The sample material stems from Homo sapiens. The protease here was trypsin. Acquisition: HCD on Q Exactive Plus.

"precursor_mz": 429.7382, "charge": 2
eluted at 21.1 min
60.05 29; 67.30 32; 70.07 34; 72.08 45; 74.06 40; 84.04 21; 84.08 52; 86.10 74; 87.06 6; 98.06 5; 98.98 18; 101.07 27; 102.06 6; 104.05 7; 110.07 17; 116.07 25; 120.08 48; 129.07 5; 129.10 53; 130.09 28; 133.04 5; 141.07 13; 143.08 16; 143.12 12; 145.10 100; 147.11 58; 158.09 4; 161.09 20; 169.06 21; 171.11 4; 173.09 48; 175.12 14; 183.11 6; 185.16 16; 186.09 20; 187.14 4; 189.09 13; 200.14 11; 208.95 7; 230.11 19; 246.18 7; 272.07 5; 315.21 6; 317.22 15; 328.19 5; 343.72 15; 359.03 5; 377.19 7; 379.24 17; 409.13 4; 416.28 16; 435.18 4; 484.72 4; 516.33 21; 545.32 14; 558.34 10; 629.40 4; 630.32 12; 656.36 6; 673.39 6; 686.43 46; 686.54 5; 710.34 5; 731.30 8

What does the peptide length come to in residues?
The peptide is 8 residues long.

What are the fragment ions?
72.08: imm. V, 84.04: imm. E-H2O, 84.08: imm. K-NH3, 87.06: imm. N, 101.07: imm. Q, 102.06: imm. E, 129.10: y1-H2O, 130.09: y1-NH3, 147.11: y1, 158.09: a2, 169.06: b2-NH3, 186.09: b2, 246.18: y2, 317.22: y3, 328.19: y6-H2O²⁺, 416.28: y4, 656.36: y6-NH3, 673.39: y6

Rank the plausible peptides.
ANQEVAVK (near certain, 99%)